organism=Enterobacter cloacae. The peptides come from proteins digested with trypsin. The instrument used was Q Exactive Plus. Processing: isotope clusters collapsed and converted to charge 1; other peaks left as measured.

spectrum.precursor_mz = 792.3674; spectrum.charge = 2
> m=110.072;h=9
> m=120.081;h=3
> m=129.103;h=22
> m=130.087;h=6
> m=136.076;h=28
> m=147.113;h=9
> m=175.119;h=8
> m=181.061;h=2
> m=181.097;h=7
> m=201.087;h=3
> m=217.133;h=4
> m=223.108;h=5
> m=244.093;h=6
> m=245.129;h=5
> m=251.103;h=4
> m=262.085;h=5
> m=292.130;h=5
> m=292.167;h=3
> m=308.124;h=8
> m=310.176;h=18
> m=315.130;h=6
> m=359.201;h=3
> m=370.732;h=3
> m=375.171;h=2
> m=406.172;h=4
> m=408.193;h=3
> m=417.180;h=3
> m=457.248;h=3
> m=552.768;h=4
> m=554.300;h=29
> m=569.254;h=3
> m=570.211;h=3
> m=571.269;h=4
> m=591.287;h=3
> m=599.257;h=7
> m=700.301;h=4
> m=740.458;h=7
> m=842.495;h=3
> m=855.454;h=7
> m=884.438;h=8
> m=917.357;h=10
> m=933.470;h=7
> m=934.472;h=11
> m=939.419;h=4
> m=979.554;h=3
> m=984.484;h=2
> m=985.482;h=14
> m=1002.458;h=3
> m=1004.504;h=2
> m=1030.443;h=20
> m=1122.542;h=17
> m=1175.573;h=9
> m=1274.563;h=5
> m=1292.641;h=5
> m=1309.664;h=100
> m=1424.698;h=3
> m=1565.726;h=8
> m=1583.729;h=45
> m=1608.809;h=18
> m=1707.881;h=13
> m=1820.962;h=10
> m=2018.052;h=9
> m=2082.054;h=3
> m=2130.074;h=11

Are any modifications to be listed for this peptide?
Yes, the peptide is modified: carbamidomethylation on C9.

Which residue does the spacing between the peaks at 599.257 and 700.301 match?
The gap comes to 101.044. The residue that fits is threonine (T), residue mass 101.048.

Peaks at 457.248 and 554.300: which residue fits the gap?
Observed 97.052, residue mass 97.053, matched to proline (P).

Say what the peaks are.
147.11 is y1, 310.18 is y2, 457.25 is y3, 554.30 is y4, 884.44 is y7, 985.48 is y8, 1122.54 is y9, 244.09 is b3, 315.13 is b4, 599.26 is b6, 700.30 is b7, 917.36 is b9, 1030.44 is b10, 1274.56 is b12, 129.10 is y1-H2O, 130.09 is y1-NH3, 292.17 is y2-H2O, 552.77 is y9-H2O++, 1583.73 is p, 408.19 is int. PFY, 110.07 is Imm-H, 120.08 is Imm-F, 136.08 is Imm-Y

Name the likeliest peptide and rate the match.
GGEAFHTGC[+57.0215]IPFYK 0.99

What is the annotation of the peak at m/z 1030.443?
mz=1030.443; ion=b10; description=the first 10 residues (GGEAFHTGCI), charge 1+

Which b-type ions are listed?
b3, b4, b6, b7, b9, b10 and b12.

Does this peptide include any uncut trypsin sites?
None present.

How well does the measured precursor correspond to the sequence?
That is an error of -2.3 ppm, since the calculated m/z is 792.3692.